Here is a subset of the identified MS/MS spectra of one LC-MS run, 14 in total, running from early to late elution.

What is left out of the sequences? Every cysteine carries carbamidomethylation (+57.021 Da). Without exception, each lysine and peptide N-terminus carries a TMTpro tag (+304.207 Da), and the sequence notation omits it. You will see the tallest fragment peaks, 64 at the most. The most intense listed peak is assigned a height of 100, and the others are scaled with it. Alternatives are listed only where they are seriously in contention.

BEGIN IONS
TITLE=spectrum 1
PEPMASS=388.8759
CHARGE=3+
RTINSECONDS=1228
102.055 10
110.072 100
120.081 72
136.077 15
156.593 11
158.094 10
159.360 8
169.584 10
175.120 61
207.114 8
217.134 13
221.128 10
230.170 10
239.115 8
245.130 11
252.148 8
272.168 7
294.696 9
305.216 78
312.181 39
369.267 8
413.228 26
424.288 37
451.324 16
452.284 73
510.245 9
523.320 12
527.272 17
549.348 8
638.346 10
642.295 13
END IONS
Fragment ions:
mz,ion
175.12,y(1) +R
312.18,y(2) +H
156.59,y(2)²⁺
413.23,y(3) +T
207.11,y(3)²⁺
527.27,y(4) +N
642.30,y(5) +D
452.28,b(1) +F
523.32,b(2) +A
638.35,b(3) +D
158.09,y(1)-NH3
510.25,y(4)-NH3
424.29,a(1)
239.12,internal TH
110.07,H immonium
120.08,F immonium
305.22,intact tag
Sequences that fit:
1. FADNTHR (99%)
Calculated mass: 1163.6008 Da; From protein: 3'-5' RNA helicase YTHDC2 (Ythdc2, B2RR83); Organism: Mus musculus; Residues whose order the peaks leave open: none

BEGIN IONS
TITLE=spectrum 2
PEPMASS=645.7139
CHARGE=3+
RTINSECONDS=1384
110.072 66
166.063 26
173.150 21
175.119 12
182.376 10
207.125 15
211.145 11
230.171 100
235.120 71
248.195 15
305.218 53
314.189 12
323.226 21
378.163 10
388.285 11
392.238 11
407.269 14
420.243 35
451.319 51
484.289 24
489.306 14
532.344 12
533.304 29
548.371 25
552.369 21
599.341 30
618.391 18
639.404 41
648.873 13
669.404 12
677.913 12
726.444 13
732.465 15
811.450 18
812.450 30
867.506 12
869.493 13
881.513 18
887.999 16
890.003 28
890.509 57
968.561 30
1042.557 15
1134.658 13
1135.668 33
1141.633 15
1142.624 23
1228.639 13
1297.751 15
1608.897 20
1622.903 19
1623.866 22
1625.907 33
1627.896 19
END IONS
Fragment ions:
mz,ion
451.32,y(1) +K
552.37,y(2) +T
639.40,y(3) +S
867.51,y(5) +EV
968.56,y(6) +T
420.24,b(1) +D
484.29,b(3)²⁺ +KD
599.34,b(5)²⁺ +TE
648.87,b(6)²⁺ +V
305.22,intact tag
Sequences that fit:
1. DKDTEVSTK (99%)
Calculated mass: 1934.1142 Da; From protein: Reticulon-1 (Rtn1, Q8K0T0); Organism: Mus musculus; Residues whose order the peaks leave open: K2-D3

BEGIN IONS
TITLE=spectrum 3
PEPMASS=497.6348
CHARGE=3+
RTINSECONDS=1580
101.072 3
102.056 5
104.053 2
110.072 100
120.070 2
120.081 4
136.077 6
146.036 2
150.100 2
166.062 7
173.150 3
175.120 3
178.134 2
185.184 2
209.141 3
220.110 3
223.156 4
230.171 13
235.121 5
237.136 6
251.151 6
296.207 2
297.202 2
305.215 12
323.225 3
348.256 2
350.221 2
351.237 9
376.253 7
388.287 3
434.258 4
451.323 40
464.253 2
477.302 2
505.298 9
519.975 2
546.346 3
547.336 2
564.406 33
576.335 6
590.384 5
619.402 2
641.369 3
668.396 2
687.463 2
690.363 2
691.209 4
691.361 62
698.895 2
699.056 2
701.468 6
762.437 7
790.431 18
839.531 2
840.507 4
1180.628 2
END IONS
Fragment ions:
mz,ion
451.32,y(1) +K
564.41,y(2) +L
701.47,y(3) +H
351.24,y(3)²⁺
376.25,b(1) +A
505.30,b(2) +E
576.34,b(3) +A
691.36,b(4) +D
790.43,b(5) +V
464.25,b(6)²⁺ +H
348.26,a(1)
477.30,a(2)
762.44,a(5)
209.14,internal VH-CO
223.16,internal HL-CO
237.14,internal VH
251.15,internal HL
350.22,internal VHL
102.06,E immonium
110.07,H immonium
305.22,intact tag
Sequences that fit:
1. AEADVHLK (99%)
Calculated mass: 1489.8750 Da; From protein: Microtubule-associated protein 1B (Map1b, P14873); Organism: Mus musculus; Residues whose order the peaks leave open: none

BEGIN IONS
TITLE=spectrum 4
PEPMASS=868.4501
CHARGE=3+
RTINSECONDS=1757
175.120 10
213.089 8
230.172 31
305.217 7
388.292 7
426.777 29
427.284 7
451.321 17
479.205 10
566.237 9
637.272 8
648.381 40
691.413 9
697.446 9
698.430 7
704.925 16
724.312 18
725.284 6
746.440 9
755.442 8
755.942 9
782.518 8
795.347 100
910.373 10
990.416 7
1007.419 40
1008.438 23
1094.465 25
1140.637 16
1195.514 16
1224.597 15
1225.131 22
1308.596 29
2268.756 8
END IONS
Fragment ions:
mz,ion
175.12,y(1) +R
479.21,y(4) +SCG
566.24,y(5) +S
637.27,y(6) +A
724.31,y(7) +S
795.35,y(8) +A
910.37,y(9) +D
1007.42,y(10) +P
1094.47,y(11) +S
1195.51,y(12) +T
1308.60,y(13) +L
426.78,b(2)²⁺ +KD
648.38,b(7)²⁺
704.93,b(8)²⁺ +L
755.44,b(9)²⁺ +T
990.42,y(10)-NH3
746.44,b(9)-H2O²⁺
213.09,internal PD
305.22,intact tag
755.94,b(9)²⁺ isotope
Sequences that fit:
1. KDLTGGDLTSPDASASSCGR (99%)
Calculated mass: 2602.3154 Da; From protein: Neurabin-1 (Ppp1r9a, H3BJD6); Organism: Mus musculus; Residues whose order the peaks leave open: K1-D2, L3-D7, S17-G19

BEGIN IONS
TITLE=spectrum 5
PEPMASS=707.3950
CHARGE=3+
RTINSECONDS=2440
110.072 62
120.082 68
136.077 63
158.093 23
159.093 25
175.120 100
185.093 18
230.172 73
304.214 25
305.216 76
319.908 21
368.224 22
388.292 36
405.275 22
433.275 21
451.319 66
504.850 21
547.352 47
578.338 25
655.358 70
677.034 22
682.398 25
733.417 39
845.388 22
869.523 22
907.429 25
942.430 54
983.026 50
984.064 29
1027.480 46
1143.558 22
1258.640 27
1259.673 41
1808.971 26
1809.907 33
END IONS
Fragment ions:
mz,ion
175.12,y(1) +R
655.36,y(5)
1027.48,y(8) +EQD
433.28,b(1) +Q
547.35,b(4)²⁺ +LKD
733.42,b(7)²⁺ +EQD
158.09,y(1)-NH3
405.28,a(1)
120.08,F immonium
305.22,intact tag
Sequences that fit:
1. QLKDEQDVFSFR (90%)
Calculated mass: 2119.1559 Da; From protein: Signal transducer and activator of transcription 2 (Stat2, Q9WVL2); Organism: Mus musculus; Residues whose order the peaks leave open: L2-D4, E5-D7, V8-F11

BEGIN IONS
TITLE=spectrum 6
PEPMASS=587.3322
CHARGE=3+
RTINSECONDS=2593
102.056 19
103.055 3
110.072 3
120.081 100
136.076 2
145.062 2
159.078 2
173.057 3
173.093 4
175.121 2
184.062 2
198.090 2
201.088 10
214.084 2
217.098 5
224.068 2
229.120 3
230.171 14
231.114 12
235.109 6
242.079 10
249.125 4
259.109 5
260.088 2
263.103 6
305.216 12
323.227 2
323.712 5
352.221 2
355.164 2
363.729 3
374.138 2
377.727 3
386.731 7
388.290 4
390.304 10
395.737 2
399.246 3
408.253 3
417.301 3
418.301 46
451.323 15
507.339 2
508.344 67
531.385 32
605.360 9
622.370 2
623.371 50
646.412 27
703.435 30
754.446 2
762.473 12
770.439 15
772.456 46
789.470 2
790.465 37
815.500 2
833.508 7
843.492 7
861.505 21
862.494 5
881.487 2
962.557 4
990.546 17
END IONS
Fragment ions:
mz,ion
451.32,y(1) +K
508.34,y(2) +G
623.37,y(3) +D
770.44,y(4) +F
418.30,b(1) +L
531.39,b(2) +L
646.41,b(3) +D
703.44,b(4) +G
790.47,b(5) +S
861.51,b(6) +A
990.55,b(7) +E
605.36,y(3)-H2O
772.46,b(5)-H2O
843.49,b(6)-H2O
390.30,a(1)
762.47,a(5)
833.51,a(6)
962.56,a(7)
145.06,internal GS
159.08,internal SA
173.06,internal DG
173.09,internal AE-CO
201.09,internal AE
229.12,internal LD
235.11,internal FD-CO
242.08,internal DGS-H2O
260.09,internal DGS
263.10,internal FD
102.06,E immonium
120.08,F immonium
305.22,intact tag
Sequences that fit:
1. LLDGSAEFDGK (99%)
Calculated mass: 1758.9649 Da; From protein: Immunoglobulin superfamily member 21 (Igsf21, Q7TNR6); Organism: Mus musculus; Residues whose order the peaks leave open: none

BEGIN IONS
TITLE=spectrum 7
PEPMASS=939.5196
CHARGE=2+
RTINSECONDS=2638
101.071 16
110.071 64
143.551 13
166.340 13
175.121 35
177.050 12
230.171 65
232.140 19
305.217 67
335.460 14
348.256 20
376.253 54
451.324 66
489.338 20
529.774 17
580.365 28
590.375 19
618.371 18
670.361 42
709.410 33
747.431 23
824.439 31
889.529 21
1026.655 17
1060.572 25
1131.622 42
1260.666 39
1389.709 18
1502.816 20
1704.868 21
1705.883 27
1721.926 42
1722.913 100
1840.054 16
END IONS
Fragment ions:
mz,ion
175.12,y(1) +R
232.14,y(2) +G
889.53,y(9)
1060.57,y(11) +GN
1131.62,y(12) +A
1260.67,y(13) +E
1389.71,y(14) +E
1502.82,y(15) +L
376.25,b(1) +A
489.34,b(2) +L
747.43,b(4) +EE
348.26,a(1)
305.22,intact tag
Sequences that fit:
1. ALEEAGNSGILSLSGR (90%)
Calculated mass: 1877.0179 Da; From protein: Leucine-rich repeat and calponin homology domain-containing protein 2 (Lrch2, Q3UMG5); Organism: Mus musculus; Residues whose order the peaks leave open: G6-N7, S8-S14

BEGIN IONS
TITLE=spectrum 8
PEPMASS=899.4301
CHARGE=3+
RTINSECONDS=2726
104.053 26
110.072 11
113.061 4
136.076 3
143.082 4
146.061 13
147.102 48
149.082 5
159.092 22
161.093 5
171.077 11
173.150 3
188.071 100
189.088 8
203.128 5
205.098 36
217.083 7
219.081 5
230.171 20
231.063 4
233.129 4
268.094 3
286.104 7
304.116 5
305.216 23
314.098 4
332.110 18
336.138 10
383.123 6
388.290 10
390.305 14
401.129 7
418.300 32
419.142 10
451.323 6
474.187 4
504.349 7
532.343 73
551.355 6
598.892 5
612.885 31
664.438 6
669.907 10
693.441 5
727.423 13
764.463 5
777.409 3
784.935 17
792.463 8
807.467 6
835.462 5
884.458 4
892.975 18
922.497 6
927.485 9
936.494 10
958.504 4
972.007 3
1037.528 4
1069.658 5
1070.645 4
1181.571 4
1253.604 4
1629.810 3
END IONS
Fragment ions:
mz,ion
205.10,y(1) +W
336.14,y(2) +M
418.30,b(1) +L
532.34,b(2) +N
792.46,b(4) +PY
612.89,b(5)²⁺ +K
669.91,b(6)²⁺ +N
727.42,b(7)²⁺ +D
784.94,b(8)²⁺ +D
835.46,b(9)²⁺ +T
892.98,b(10)²⁺ +D
936.49,b(11)²⁺ +S
972.01,b(12)²⁺ +A
884.46,b(10)-NH3²⁺
927.49,b(11)-H2O²⁺
390.31,a(1)
504.35,a(2)
764.46,a(4)
161.09,internal ST-CO
171.08,internal ST-H2O
189.09,internal ST
217.08,internal DT
231.06,internal DD
286.10,internal TDS-H2O
304.12,internal TDS
314.10,internal DDT-H2O
332.11,internal DDT
419.14,internal DTDS
777.41,internal KNDD
807.47,internal NPYK
922.50,internal PYKND
1037.53,internal PYKNDD
104.05,M immonium
136.08,Y immonium
159.09,W immonium
305.22,intact tag
Sequences that fit:
1. LNPYKNDDTDSASTDDMW (99%)
Calculated mass: 2695.2569 Da; From protein: Protein phosphatase 1A (Ppm1a, P49443); Organism: Mus musculus; Residues whose order the peaks leave open: P3-Y4, S13-D16

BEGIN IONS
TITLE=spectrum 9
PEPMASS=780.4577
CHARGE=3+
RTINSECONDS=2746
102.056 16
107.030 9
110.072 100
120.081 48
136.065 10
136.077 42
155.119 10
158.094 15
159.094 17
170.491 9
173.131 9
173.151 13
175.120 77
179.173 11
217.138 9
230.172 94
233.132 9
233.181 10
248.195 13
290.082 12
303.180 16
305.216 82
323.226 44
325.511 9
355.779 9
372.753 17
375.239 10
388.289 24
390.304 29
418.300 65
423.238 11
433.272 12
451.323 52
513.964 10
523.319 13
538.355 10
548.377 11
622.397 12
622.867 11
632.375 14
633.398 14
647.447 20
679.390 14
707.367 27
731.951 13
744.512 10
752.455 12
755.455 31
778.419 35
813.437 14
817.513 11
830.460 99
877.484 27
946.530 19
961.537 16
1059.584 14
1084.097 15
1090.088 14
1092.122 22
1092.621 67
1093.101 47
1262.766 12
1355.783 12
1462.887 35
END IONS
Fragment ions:
mz,ion
175.12,y(1) +R
375.24,y(3) +SL
830.46,y(7)
1262.77,y(8) +K
1462.89,y(10) +SL
731.95,y(10)²⁺
961.54,y(14)²⁺
418.30,b(1) +I
707.37,b(3) +CE
778.42,b(4) +A
877.48,b(5) +V
755.46,b(8)²⁺ +SLK
158.09,y(1)-NH3
813.44,y(7)-NH3
1059.58,b(7)-H2O
390.30,a(1)
679.39,a(3)
102.06,E immonium
159.09,W immonium
305.22,intact tag
Sequences that fit:
1. ICEAVSLKPTAWSLR (99%)
Calculated mass: 2338.3328 Da; From protein: Protein kinase C epsilon type (Prkce, P16054); Organism: Mus musculus; Residues whose order the peaks leave open: C2-E3, S6-L7, P9-W12, S13-L14

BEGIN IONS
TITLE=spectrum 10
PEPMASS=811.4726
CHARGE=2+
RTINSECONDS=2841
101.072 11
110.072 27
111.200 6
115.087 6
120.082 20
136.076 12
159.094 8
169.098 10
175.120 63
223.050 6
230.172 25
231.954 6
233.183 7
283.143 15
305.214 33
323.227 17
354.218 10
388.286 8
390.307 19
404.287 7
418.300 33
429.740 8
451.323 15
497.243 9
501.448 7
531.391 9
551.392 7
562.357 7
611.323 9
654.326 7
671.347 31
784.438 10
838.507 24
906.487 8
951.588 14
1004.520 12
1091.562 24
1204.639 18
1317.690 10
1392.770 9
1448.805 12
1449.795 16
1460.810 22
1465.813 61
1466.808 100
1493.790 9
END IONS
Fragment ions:
mz,ion
175.12,y(1) +R
671.35,y(6)
784.44,y(7) +L
1004.52,y(9) +GY
1091.56,y(10) +S
1204.64,y(11) +L
418.30,b(1) +L
531.39,b(2) +L
838.51,b(5) +SGY
951.59,b(6) +L
654.33,y(6)-NH3
390.31,a(1)
283.14,internal PAN
136.08,Y immonium
305.21,intact tag
Sequences that fit:
1. LLSGYLPANVDR (99%)
Calculated mass: 1620.9160 Da; From protein: TBC1 domain family member 22A (Tbc1d22a, Q8R5A6); Organism: Mus musculus; Residues whose order the peaks leave open: G4-Y5, P7-D11

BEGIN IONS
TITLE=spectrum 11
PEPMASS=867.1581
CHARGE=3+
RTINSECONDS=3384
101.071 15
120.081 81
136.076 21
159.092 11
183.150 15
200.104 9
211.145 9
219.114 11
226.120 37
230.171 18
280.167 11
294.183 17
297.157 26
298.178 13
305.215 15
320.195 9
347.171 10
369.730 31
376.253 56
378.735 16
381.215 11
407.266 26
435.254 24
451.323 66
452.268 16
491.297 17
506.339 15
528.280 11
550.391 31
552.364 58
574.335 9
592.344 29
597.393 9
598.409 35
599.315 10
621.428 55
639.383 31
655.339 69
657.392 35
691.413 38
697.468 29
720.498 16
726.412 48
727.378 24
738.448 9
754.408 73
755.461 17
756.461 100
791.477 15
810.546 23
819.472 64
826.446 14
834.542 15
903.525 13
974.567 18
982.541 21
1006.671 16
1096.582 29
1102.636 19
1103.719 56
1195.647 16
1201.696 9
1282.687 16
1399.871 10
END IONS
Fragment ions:
mz,ion
451.32,y(1) +K
550.39,y(2) +V
621.43,y(3) +A
720.50,y(4) +V
834.54,y(5) +N
491.30,b(1) +W
592.34,b(2) +T
691.41,b(3) +V
819.47,b(4) +Q
982.54,b(5) +Y
1096.58,b(6) +N
1195.65,b(7) +V
1282.69,b(8) +S
574.34,b(2)-H2O
791.48,a(4)
280.17,internal SPL-H2O
298.18,internal SPL
101.07,Q immonium
136.08,Y immonium
159.09,W immonium
305.22,intact tag
Sequences that fit:
1. WTVQYNVSPLSWNVAVK (99%)
Calculated mass: 2598.4455 Da; From protein: Tyrosine-protein phosphatase non-receptor type 9 (Ptpn9, O35239); Organism: Mus musculus; Residues whose order the peaks leave open: P9-W12
Looks chimeric with: APPSVFAQVPQAPPVLVFK/3 at m/z 867.52, with b(4) 657.39, b(5) 756.46, y(4) 810.55, b(6) 903.53, b(7) 974.57, y(6) 1006.67, y(7) 1103.72, b(9) 1201.70, y(10) 1399.87

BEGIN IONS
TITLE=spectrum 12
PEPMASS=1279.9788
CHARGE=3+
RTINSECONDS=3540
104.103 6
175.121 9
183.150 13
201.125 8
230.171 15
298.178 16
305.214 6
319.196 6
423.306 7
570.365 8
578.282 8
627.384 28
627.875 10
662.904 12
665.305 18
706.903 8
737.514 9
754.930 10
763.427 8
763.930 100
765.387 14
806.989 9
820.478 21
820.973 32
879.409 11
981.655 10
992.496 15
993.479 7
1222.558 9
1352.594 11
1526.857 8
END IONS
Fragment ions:
mz,ion
175.12,y(1) +R
578.28,y(5)
665.31,y(6) +S
879.41,y(8) +DV
992.50,y(9) +I
1352.59,y(12) +MND
737.51,b(1) +K
981.66,b(3) +LM
570.37,b(5)²⁺ +SA
627.38,b(6)²⁺ +N
662.90,b(7)²⁺ +A
1526.86,b(9) +SD
763.93,b(9)²⁺
820.48,b(10)²⁺ +L
754.93,b(9)-H2O²⁺
201.13,internal LS
298.18,internal PLS
305.21,intact tag
820.97,b(10)²⁺ isotope
Sequences that fit:
1. KLMSANASDLPLSIECFMNDIDVSGTMNR (90%)
Calculated mass: 3836.9066 Da; From protein: Heat shock 70 kDa protein 4 (Hspa4, Q61316); Organism: Mus musculus; Residues whose order the peaks leave open: L2-M3, S4-A5, S8-D9, P11-F17, M18-D20, D22-V23, G25-N28

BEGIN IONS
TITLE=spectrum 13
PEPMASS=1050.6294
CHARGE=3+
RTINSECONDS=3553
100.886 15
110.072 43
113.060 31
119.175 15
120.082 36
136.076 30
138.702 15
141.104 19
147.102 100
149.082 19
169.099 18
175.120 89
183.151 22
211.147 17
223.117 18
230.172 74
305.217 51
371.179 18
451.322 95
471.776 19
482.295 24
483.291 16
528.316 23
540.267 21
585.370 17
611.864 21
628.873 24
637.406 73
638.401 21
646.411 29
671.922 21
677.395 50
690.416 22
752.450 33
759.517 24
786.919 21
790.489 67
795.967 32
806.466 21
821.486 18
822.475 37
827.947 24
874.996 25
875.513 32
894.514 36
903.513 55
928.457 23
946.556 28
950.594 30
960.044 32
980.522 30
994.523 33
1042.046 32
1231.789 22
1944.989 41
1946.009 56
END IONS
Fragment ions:
mz,ion
451.32,y(1) +K
637.41,y(2) +W
950.59,y(5) +SLL
1231.79,y(8) +PLA
752.45,b(11)²⁺
795.97,b(12)²⁺ +S
875.00,b(14)²⁺ +AS
903.51,b(15)²⁺ +G
960.04,b(16)²⁺ +L
822.48,b(13)-H2O²⁺
894.51,b(15)-H2O²⁺
136.08,Y immonium
305.22,intact tag
Sequences that fit:
1. AASVRPVLEIYSASGLPLASLLWK (90%)
Calculated mass: 3148.8509 Da; From protein: Vacuolar protein sorting-associated protein 16 homolog (Vps16, Q920Q4); Organism: Mus musculus; Residues whose order the peaks leave open: A1-Y11, A13-S14, P17-A19, S20-L22

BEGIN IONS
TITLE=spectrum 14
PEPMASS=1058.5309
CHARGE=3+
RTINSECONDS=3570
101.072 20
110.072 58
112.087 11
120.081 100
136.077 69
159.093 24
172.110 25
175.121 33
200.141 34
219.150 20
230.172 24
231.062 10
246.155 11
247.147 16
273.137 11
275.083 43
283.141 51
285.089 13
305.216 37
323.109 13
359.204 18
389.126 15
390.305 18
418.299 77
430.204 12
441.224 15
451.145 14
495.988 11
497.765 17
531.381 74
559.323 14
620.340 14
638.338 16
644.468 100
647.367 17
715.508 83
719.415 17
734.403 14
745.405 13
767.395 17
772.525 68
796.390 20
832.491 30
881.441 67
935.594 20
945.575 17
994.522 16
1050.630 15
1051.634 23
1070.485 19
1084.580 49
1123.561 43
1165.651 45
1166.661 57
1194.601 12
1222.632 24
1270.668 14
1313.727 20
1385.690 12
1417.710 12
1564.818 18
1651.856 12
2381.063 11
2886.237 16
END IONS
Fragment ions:
mz,ion
175.12,y(1) +R
359.20,y(3) +PS
559.32,y(5) +TV
745.41,y(6) +W
1084.58,y(9) +PLE
1270.67,y(10) +W
1417.71,y(11) +F
1564.82,y(12) +F
1651.86,y(13) +S
638.34,b(3) +FGE
767.40,b(4) +E
881.44,b(5) +N
994.52,b(6) +I
1123.56,b(7) +E
1222.63,b(8) +V
1385.69,b(9) +Y
620.34,b(3)-H2O
796.39,b(11)-H2O²⁺
110.07,H immonium
112.09,R-NH3 immonium
120.08,F immonium
136.08,Y immonium
159.09,W immonium
305.22,intact tag
Sequences that fit:
1. FGEENIEVYHSFFWPLEWTVPSR (99%)
Calculated mass: 3172.5619 Da; From protein: Thioredoxin reductase 1, cytoplasmic (Txnrd1, Q9JMH6); Organism: Mus musculus; Residues whose order the peaks leave open: F1-E3, P15-E17, T19-V20, P21-S22

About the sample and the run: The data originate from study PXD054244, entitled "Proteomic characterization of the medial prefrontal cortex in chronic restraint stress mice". Organism: Mus musculus. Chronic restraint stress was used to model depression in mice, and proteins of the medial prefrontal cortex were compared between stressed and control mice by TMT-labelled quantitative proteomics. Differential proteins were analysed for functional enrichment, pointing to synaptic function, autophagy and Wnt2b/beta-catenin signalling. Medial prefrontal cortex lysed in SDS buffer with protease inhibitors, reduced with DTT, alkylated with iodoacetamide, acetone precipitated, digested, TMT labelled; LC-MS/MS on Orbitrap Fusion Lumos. Conditions of this sample: material: medial prefrontal cortex. Enzymatic digestion was performed using trypsin. MS used: Orbitrap Fusion Lumos.